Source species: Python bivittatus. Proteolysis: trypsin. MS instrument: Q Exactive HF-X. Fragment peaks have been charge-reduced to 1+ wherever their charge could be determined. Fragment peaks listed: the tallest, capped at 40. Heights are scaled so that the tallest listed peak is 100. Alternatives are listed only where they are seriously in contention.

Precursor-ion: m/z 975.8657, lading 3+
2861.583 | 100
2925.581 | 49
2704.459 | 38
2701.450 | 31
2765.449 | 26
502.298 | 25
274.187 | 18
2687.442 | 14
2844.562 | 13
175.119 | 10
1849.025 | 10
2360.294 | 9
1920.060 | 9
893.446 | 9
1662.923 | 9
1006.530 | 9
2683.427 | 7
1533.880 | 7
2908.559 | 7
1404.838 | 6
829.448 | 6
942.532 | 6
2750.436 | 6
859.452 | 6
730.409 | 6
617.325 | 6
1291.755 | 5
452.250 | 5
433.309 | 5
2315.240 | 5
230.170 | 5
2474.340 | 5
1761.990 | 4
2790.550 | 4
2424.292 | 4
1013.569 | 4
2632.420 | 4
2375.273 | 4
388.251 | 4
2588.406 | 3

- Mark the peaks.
  175.119 → y1
274.187 → y2
502.298 → y4
617.325 → y5
730.409 → y6
859.452 → y7
1291.755 → y8
1404.838 → y9
1533.880 → y10
1662.923 → y11
1761.990 → y12
1849.025 → y13
1920.060 → y14
2375.273 → y18
2474.340 → y19
452.250 → b1
893.446 → b5
1006.530 → b6
2424.292 → b16
829.448 → b5-CH4SO
942.532 → b6-CH4SO
1013.569 → b7-CH4SO
2360.294 → b16-CH4SO
2588.406 → b18-CH4SO
2687.442 → b19-CH4SO
2925.581 → precursor

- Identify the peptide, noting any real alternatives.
  1. [TMTpro]-M[Oxidation]VNNNLASVEELK[TMTpro]EIDVEVR [very high]

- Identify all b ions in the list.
  b1, b5, b6 and b16.